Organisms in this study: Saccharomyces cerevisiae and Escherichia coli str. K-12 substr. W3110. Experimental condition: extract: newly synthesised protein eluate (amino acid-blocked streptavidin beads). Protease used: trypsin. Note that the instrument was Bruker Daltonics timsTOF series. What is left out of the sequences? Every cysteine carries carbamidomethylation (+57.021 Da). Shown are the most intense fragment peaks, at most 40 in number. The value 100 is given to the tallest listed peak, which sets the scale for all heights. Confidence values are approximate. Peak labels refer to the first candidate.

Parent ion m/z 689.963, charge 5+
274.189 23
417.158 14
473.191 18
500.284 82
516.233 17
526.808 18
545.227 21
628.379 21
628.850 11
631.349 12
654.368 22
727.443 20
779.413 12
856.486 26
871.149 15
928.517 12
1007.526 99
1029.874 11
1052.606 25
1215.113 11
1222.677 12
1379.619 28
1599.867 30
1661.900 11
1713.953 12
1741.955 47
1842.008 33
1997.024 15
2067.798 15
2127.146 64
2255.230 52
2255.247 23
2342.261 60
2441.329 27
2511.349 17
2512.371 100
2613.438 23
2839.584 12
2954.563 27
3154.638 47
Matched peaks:
y2: 274.189
y4: 500.284
y5: 628.379
y6: 727.443
y7: 856.486
y9: 1052.606
y9^2+: 526.808
y13: 1599.867
y15: 1842.008
y17^2+: 1007.526
y18: 2127.146
y19: 2255.247
y20: 2342.261
y21: 2441.329
y22: 2512.371
y23^3+: 871.149
y25: 2839.584
y26: 2954.563
y28: 3154.638
y17-NH3: 1997.024
Sequences that fit:
1) AGYAEDEVVAVSKLGDIEYREVPVEVKPEVR (0.99)
Modified residues: none
Matched intensity: 67%
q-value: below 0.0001
Observed mass: 3444.779 Da